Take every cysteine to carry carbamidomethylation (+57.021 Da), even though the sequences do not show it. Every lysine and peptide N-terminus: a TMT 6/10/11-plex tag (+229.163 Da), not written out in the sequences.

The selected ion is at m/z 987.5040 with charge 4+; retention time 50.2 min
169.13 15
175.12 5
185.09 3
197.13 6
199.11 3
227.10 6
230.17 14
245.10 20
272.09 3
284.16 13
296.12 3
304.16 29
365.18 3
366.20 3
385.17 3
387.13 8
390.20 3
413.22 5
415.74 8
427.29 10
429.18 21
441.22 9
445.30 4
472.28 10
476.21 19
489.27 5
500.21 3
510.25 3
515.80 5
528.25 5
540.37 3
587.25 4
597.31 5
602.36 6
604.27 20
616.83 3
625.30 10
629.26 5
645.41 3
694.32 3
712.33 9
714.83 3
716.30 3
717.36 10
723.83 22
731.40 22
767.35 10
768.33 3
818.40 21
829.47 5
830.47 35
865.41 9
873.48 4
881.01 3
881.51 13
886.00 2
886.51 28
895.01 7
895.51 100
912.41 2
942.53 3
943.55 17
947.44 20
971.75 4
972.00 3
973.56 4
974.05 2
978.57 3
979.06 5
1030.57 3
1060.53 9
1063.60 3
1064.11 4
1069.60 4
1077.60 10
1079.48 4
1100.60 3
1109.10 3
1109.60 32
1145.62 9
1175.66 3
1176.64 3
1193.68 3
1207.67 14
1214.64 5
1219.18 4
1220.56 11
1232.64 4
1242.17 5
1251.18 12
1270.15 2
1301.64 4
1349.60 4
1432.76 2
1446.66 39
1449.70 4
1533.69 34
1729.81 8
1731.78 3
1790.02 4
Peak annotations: 175.12 [y1], 304.16 [y2], 476.21 [y4], 604.27 [y5], 717.36 [y6], 818.40 [y7], 947.44 [y8], 1060.53 [y9], 1220.56 [y10], 1349.60 [y11], 1446.66 [y12], 723.83 [y12++], 1533.69 [y13], 767.35 [y13++], 1729.81 [y15], 865.41 [y15++], 1301.64 [y21++], 390.20 [b1], 489.27 [b2], 602.36 [b3], 731.40 [b4], 830.47 [b5], 943.55 [b6], 1030.57 [b7], 1145.62 [b8], 1232.64 [b9], 1432.76 [b11], 1790.02 [b12], 895.51 [b12++], 1109.60 [b16++], 1207.67 [b18++], 1251.18 [b19++], 587.25 [y5-NH3], 714.83 [y12-H2O++], 1214.64 [b9-H2O], 886.51 [b12-H2O++], 1100.60 [b16-H2O++], 1242.17 [b19-H2O++], 169.13 [internal PV-CO], 185.09 [internal PS], 197.13 [internal PV], 199.11 [internal PE-CO], 227.10 [internal PE], 245.10 [internal PM(+15.99)], 284.16 [internal PVS], 387.13 [internal PEC], 427.29 [internal SK-H2O], 429.18 [internal PSPM(+15.99)], 441.22 [internal PM(+15.99)PV], 445.30 [internal SK], 528.25 [internal PM(+15.99)PVS], 625.30 [internal PSPM(+15.99)PV], 629.26 [internal PECLE], 645.41 [internal SLSK], 230.17 [tag ion]
Candidates: {"CVLEVISDSLSKPSPM(+15.99)PVSPECLETLQGDER": "99%"}
Monoisotopic mass: 3945.9779 Da
Precursor error: +2.3 ppm
From protein: Chromogranin-A (Chga, P10354)
Organism: Rattus norvegicus

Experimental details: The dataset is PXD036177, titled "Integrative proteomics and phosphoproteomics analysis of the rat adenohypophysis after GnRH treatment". The sample is from Rattus norvegicus. Recorded for this sample: material: adenohypophysis; multiplexed conditions: negative control and GnRH (gonadorelin) treated. Protein cleavage by trypsin. Run on Q Exactive HF, fragmented with HCD.